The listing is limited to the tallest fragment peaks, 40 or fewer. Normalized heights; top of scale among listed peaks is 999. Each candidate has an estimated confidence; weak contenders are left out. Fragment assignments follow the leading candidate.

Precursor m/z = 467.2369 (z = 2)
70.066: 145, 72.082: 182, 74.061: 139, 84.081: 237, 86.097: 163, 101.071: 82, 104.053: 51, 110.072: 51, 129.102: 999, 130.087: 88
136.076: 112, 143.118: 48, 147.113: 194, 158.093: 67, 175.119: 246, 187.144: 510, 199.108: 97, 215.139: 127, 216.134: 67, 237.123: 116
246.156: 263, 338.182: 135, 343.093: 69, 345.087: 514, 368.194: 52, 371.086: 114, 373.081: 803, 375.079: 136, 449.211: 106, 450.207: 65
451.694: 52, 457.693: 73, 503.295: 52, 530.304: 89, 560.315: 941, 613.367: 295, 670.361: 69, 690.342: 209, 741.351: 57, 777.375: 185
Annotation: 175.12 -> y1 | 246.16 -> y2 | 690.34 -> y6 | 777.38 -> y7 | 158.09 -> y1-NH3 | 741.35 -> b7-H2O | 129.10 -> a1 | 216.13 -> a2 | 72.08 -> imm(V) | 74.06 -> imm(T)
Peptide: [Carbamidomethyl]-VSTEVDAR
Certainty: 0.85
Other possibilities: none
Mods: carbamidomethylation on the N-terminus
Calculated mass: 932.4563 Da
Error: +3.1 ppm
Matched intensity: 30%
Stretches of unproven order: T3-D6

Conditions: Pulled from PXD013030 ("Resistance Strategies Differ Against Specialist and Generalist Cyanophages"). Sample details: organism: Synechococcus; treatment: cyanophage infection. Proteins were digested with trypsin. Run on Q Exactive, fragmented with HCD.